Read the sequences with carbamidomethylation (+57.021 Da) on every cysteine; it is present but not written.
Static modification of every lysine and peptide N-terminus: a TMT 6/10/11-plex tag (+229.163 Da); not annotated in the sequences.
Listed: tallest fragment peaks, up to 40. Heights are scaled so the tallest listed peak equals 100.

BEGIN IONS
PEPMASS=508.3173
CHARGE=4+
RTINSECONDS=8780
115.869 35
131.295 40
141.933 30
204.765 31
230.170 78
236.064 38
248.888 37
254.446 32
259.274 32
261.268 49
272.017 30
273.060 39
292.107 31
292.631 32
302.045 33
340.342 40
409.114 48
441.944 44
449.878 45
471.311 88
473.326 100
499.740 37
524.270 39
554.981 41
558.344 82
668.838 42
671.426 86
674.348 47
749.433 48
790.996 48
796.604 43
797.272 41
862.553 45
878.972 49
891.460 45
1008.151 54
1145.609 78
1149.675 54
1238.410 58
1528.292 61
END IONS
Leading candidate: LQSLVDKVTDPK
Conf.: 90%
Other contenders: -
Mods: only the fixed ones | Molecular formula: C83[13C]12H163N18[15N]3O26 | Calculated mass: 2029.2392 Da | Explained intensity: 23% | Bonds covered: 4 of 11 | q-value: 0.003 | Source protein: Dyp-type peroxidase C-terminal domain-containing protein (MGAL_10B038734, A0A8B6GYJ9) | Protein positions: 117-128 | Neutral mass: 2029.240 Da | Order not shown by the fragments: L1-Q2, V5-D10, P11-K12
Interpreted peaks: 473.326 (y2), 471.311 (b2), 558.344 (b3), 671.426 (b4), 230.170 (whole tag)

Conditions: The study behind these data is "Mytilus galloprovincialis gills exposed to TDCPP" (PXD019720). Sample origin: Mytilus galloprovincialis. The sample: run type: fraction series; material: gills; mixed conditions: control, solvent control (acetone) and TDCPP 10 µg/L at 7 and 28 days; extract: high pH reversed-phase peptide fraction; fraction: fraction 7. Protease used: trypsin. Recorded on LTQ Orbitrap Elite.